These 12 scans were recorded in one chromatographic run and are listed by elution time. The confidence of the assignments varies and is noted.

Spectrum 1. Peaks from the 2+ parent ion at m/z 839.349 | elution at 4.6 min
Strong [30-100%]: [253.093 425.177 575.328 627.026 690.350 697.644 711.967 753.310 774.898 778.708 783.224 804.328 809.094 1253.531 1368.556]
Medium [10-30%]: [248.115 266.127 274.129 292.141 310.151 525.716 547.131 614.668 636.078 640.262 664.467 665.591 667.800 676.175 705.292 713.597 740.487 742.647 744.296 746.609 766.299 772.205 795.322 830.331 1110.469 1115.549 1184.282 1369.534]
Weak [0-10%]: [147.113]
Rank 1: ATHDGSSC(+57.02)GDDRNSAK (90%)
Bond coverage: 6 of 15 | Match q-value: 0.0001 | From protein: Lysosome-associated membrane glycoprotein 2 (Lamp2, P17047) | Residues: 68-83 | Observed mass: 1676.683 Da | Residues whose order the peaks leave open: A1-T2, G5-D10, R12-A15
Peaks accounted for: y1 (147.113), int HD (253.093), b3-18 (292.141), b3 (310.151), b4 (425.177), y5 (575.328), y6 (690.350), y14-18(2+) (744.296), y14(2+) (753.310), b15(2+) (766.299), y15-17(2+) (795.322), precursor-18(2+) (830.331), y12 (1253.531), y13 (1368.556)

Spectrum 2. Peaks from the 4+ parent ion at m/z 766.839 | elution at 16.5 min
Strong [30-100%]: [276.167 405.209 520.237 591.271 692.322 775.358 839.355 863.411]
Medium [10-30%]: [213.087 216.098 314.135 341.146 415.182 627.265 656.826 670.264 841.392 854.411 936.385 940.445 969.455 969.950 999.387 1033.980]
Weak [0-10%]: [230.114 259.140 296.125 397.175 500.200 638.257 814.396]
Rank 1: SQEM(+15.99)VHLVNKEPSETPDQC(+57.02)M(+15.99)TADETR (90%)
Bond coverage: 12 of 25 | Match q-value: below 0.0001 | From protein: CD44 antigen (Cd44, P15379) | Residues: 742-767 | Observed mass: 3063.327 Da | Residues whose order the peaks leave open: S1-Q2, E3-L7, N9-T15, P16-D17, T25-R26
Peaks accounted for: int PD (213.087), b2 (216.098), y2-17 (259.140), y2 (276.167), int EPS-18 (296.125), int EPS (314.135), int PDQ (341.146), y3 (405.209), int PSET (415.182), y8(2+) (500.200), y4 (520.237), y5 (591.271), int PSETPD (627.265), y11(2+) (670.264), y6 (692.322), y7-64 (775.358), y7 (839.355), b7 (841.392), b15-18(2+) (854.411), b15(2+) (863.411), b8 (940.445), b17(2+) (969.455), b17(2+) isotope (969.950), y8 (999.387)

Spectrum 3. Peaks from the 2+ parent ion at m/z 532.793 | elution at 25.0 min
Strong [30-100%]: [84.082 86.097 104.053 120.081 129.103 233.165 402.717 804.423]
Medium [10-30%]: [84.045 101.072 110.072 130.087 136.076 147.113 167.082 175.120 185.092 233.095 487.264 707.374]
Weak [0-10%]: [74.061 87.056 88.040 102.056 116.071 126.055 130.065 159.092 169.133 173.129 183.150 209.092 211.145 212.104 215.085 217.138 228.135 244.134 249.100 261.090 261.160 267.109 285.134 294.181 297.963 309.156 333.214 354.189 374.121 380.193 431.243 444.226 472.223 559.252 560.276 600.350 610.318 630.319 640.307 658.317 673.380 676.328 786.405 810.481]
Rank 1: FIPPNYSVK (99%)
Bond coverage: 5 of 8 | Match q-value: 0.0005 | From protein: FAT atypical cadherin 1 (Fat1, A0A1L1SQU7) | Residues: 928-936 | Observed mass: 1063.571 Da | Residues whose order the peaks leave open: F1-I2, N5-Y6, S7-V8
Peaks accounted for: imm K-17 (84.082), imm L/I (86.097), imm N (87.056), imm F (120.081), y1-18 (129.103), y1-17 (130.087), imm Y (136.076), y1 (147.113), int IP-28 (183.150), int IP (211.145), int PN (212.104), a2 (233.165), b2 (261.160), int PPN (309.156), y3 (333.214), y6(2+) (354.189), y7(2+) (402.717), int PPNY (472.223), int PPNYS (559.252), y5 (610.318), int PPNYSV (658.317), y6 (707.374), y7 (804.423)

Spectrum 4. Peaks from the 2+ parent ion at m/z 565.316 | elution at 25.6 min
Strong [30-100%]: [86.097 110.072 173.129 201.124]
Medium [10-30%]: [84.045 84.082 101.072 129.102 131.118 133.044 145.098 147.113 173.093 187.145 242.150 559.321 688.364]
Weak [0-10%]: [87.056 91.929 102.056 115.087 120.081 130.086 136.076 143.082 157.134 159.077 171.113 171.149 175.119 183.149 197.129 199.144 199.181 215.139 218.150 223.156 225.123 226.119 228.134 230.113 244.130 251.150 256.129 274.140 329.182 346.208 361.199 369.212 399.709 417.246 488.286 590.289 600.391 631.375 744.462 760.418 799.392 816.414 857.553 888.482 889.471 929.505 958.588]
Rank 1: SILQEAAAQAK (99%)
Bond coverage: 8 of 10 | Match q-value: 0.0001 | From protein: Laminin subunit alpha-3 (Lama3, Q61789) | Residues: 2037-2047 | Observed mass: 1128.617 Da | Residues whose order the peaks leave open: S1-I2, L3-Q4
Peaks accounted for: imm E-18 (84.045), imm K-17 (84.082), imm L/I (86.097), imm Q (101.072), imm E (102.056), int AA-28 (115.087), y1-18 (129.102), y1-17 (130.086), int AA (143.082), y1 (147.113), a2 (173.129), b2 (201.124), y2 (218.150), int LQ (242.150), y3-17 (329.182), y3 (346.208), y8-18(2+) (399.709), y4 (417.246), y5 (488.286), y6 (559.321), y7 (688.364), y8-17 (799.392), y9 (929.505)

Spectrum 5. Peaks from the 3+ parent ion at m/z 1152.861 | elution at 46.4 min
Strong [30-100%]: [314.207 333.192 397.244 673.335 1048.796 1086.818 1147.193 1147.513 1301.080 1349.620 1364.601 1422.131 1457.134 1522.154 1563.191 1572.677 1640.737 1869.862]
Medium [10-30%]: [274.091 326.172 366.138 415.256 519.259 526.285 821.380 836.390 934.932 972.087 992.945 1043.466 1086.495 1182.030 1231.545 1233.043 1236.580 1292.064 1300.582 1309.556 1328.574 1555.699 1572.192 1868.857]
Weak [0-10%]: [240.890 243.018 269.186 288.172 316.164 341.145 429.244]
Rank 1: SLLTEADAGHTEFTDEVYQNENRYPGGEWK (90%)
Bond coverage: 13 of 29 | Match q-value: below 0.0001 | From protein: Myoferlin (Myof, Q69ZN7) | Residues: 905-934 | Observed mass: 3455.561 Da | Residues whose order the peaks leave open: S1-L3, A6-A8, G9-H10, T11-D15, E16-V17, Y18-Q19, N20-N22, P25-G26, G27-E28, W29-K30
Peaks accounted for: b3 (314.207), y2-17 (316.164), y2 (333.192), int PGGE (341.145), b4-18 (397.244), b4 (415.256), y4 (519.259), b5-18 (526.285), y6 (673.335), y7 (836.390), y15(2+) (934.932), precursor-17(3+) (1147.193), y20(2+) (1231.545), b22(2+) (1233.043), y22(2+) (1328.574), y11 (1349.620), y25(2+) (1457.134), y27-18(2+) (1563.191), y27(2+) (1572.192), y13 (1640.737), y15 (1868.857), y15 isotope (1869.862)

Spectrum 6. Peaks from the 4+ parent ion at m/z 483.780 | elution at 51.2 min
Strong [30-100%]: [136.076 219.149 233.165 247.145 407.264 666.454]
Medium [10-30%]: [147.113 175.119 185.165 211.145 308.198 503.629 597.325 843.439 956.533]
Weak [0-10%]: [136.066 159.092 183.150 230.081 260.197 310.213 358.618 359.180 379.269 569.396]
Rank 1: VFLPKEELYM(+15.99)PPLVIK (90%)
Bond coverage: 6 of 15 | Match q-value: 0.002 | From protein: Myoferlin (Myof, Q69ZN7) | Residues: 1348-1363 | Observed mass: 1931.091 Da | Residues whose order the peaks leave open: V1-F2, L3-L8, Y9-M10, P12-V14
Peaks accounted for: imm Y (136.076), y1 (147.113), int LP-28 (183.150), int LP (211.145), a2 (219.149), b2 (247.145), y2 (260.197), int PPL (308.198), int PLV (310.213), int PPLV (407.264), y5 (569.396), int PKEEL (597.325), y6 (666.454), b8 (956.533)

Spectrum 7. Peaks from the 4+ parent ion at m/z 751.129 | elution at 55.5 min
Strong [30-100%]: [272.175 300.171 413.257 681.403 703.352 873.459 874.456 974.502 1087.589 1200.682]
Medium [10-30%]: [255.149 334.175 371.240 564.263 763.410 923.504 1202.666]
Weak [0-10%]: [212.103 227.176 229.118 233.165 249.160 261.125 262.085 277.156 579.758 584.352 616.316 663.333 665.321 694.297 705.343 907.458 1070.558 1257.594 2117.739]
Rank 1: AVYLGELSHDQDVVEYIM(+15.99)NQPNVVPR (90%)
Bond coverage: 6 of 25 | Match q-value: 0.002 | From protein: UDP-glucose:glycoprotein glucosyltransferase 1 (Uggt1, Q6P5E4) | Residues: 669-694 | Observed mass: 3000.487 Da | Residues whose order the peaks leave open: A1-Y3, L4-M18, N19-Q20, N22-V23, P25-R26
Peaks accounted for: y2-17 (255.149), y2 (272.175), b3 (334.175), y3 (371.240), y5 (584.352), y6 (681.403), b13-18(2+) (705.343), y8 (923.504), b22-18(2+) (1257.594)

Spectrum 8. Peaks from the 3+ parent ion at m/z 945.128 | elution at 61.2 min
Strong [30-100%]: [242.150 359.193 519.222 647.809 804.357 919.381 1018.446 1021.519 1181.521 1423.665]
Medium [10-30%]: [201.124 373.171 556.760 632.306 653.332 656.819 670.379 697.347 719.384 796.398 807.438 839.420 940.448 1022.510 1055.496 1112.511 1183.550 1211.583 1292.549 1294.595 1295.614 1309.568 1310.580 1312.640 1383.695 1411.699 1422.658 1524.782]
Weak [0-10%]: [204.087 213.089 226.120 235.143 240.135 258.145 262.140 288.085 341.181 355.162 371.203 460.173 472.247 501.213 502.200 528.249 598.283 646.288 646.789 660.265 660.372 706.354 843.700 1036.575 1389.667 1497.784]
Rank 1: VRDGPQWTDGVTVLQYVDGDLC(+57.02)PDK (99%)
Bond coverage: 17 of 24 | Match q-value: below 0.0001 | From protein: Cation-independent mannose-6-phosphate receptor (Igf2r, Q07113) | Residues: 1433-1457 | Observed mass: 2832.362 Da | Residues whose order the peaks leave open: V1-D3, G4-Q6, T8-D9, G19-D20, D24-K25
Peaks accounted for: int VT (201.124), int PD (213.089), int PQ (226.120), int GVT-18 (240.135), int LQ (242.150), int GVT (258.145), y2 (262.140), int DGD (288.085), y3-18 (341.181), y3 (359.193), b3 (371.203), int TDGV (373.171), y4-18 (501.213), y4-17 (502.200), y4 (519.222), b9(2+) (528.249), b10(2+) (556.760), y5 (632.306), y11-18(2+) (646.288), y11-18(2+) isotope (646.789), b12-18(2+) (647.809), b6 (653.332), b12(2+) (656.819), b13-18(2+) (697.347), b13(2+) (706.354), y7 (804.357), b7 (839.420), y8 (919.381), y9 (1018.446), b9 (1055.496), b10 (1112.511), y10 (1181.521), b11 (1211.583), y11-17 (1292.549), b12-17 (1295.614), y11 (1309.568), y11 isotope (1310.580), b12 (1312.640), a13 (1383.695), b13 (1411.699), y12 (1422.658), y12 isotope (1423.665), b14 (1524.782)

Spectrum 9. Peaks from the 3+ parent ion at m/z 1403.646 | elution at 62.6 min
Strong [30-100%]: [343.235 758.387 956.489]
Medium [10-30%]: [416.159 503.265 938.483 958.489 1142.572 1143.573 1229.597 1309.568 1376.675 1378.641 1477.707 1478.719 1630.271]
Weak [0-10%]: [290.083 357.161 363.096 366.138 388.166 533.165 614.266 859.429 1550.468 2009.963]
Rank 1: FTC(+57.02)SDNQVNSRPLFISAVQDC(+57.02)EYTFSWPTPSAC(+57.02)PVK (90%)
Bond coverage: 10 of 35 | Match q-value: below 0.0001 | From protein: Cation-independent mannose-6-phosphate receptor (Igf2r, Q07113) | Residues: 1467-1502 | Observed mass: 4207.916 Da | Residues whose order the peaks leave open: F1-R11, P12-Y23, P30-A32, P34-K36
Peaks accounted for: int C(+57.02)E (290.083), y3 (343.235), int C(+57.02)PV (357.161), int C(+57.02)SD (363.096), int PSAC(+57.02) (416.159), y4 (503.265), int QDC(+57.02)E (533.165), y7 (758.387), y8 (859.429), y9-18 (938.483), y9 (956.489), y10 (1142.572), y10 isotope (1143.573), y11 (1229.597), b11 (1309.568), y12 (1376.675), y13 (1477.707), y13 isotope (1478.719)

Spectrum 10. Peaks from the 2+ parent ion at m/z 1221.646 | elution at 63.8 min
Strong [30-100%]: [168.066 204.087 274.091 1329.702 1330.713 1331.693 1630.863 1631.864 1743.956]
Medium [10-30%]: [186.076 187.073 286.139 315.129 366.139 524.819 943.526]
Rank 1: DLGVGEQITTVSAIDADELQLVR (60%)
Observed mass: 2441.277 Da
Peaks accounted for: b3 (286.139), int GEQ (315.129), y8 (943.526), y12 (1329.702), y12 isotope (1330.713), y15 (1630.863), y15 isotope (1631.864), y16 (1743.956)

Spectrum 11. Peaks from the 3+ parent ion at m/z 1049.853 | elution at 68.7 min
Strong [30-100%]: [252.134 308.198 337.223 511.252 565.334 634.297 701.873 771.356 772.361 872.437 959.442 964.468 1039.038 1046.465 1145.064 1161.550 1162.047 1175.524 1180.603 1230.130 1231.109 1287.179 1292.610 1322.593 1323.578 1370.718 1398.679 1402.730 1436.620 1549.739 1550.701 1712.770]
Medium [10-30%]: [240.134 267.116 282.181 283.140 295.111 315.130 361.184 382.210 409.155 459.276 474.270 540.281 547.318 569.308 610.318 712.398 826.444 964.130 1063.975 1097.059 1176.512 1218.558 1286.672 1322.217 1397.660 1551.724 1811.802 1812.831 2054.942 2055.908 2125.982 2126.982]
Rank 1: VTGPPIFNPVANEVYLNFESSTHC(+57.02)LADR (99%)
Bond coverage: 17 of 27 | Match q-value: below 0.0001 | From protein: Cation-independent mannose-6-phosphate receptor (Igf2r, Q07113) | Residues: 1720-1747 | Observed mass: 3146.537 Da | Residues whose order the peaks leave open: V1-G3, P4-I6, P9-V10, N12-E13, Y15-L16, S21-T22, A26-R28
Peaks accounted for: b3-18 (240.134), int GPP (252.134), int PPI (308.198), int ANE (315.130), y3 (361.184), int NPVA (382.210), y4 (474.270), int PVANE (511.252), b6-18 (547.318), b6 (565.334), int PPIFN (569.308), int PVANEV (610.318), y5 (634.297), b7 (712.398), y6 (771.356), b8 (826.444), y8 (959.442), y25(3+) (964.130), y9 (1046.465), y20(2+) (1161.550), y20(2+) isotope (1162.047), y10 (1175.524), y21(2+) (1218.558), y11 (1322.593), y12 (1436.620), y14 (1712.770), y15 (1811.802), y17 (2054.942), y18 (2125.982), y18 isotope (2126.982)

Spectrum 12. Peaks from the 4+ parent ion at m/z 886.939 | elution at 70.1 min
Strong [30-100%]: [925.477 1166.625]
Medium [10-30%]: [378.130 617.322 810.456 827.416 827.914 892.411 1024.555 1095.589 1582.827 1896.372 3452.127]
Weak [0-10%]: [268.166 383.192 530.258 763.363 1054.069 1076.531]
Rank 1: YKEDNIELAFDDLEPVADDSVAAVDQASHLVR (90%)
Bond coverage: 10 of 31 | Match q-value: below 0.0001 | From protein: Unconventional myosin-XVIIIa (Myo18a, Q9JMH9) | Residues: 833-864 | Observed mass: 3543.727 Da | Residues whose order the peaks leave open: Y1-I6, L8-A9, F10-E14, P15-V16, A17-V21, Q26-R32
Peaks accounted for: int PVA (268.166), int FDD (378.130), int PVAD (383.192), b9-17(2+) (530.258), y18(3+) (617.322), b6 (763.363), y7 (810.456), y16(2+) (827.416), y16(2+) isotope (827.914), b7 (892.411), y8 (925.477), y9 (1024.555), b9 (1076.531), y10 (1095.589), y11 (1166.625)

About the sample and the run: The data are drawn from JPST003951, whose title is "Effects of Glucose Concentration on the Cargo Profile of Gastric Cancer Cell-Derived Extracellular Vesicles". Sample from Mus musculus. The study asks how glucose availability shapes the cargo of extracellular vesicles released by gastric cancer cells. GAN-KP mouse gastric cancer cells were cultured in normal glucose, high glucose or long-term high glucose (a model of chronic diabetes), and EVs from the conditioned media were profiled by proteomics and transcriptomics. Sample conditions: strain: GAN-KP gastric cancer cells; material: extracellular vesicles from conditioned medium. Proteins were proteolysed with trypsin. The mass spectrometer was Q Exactive.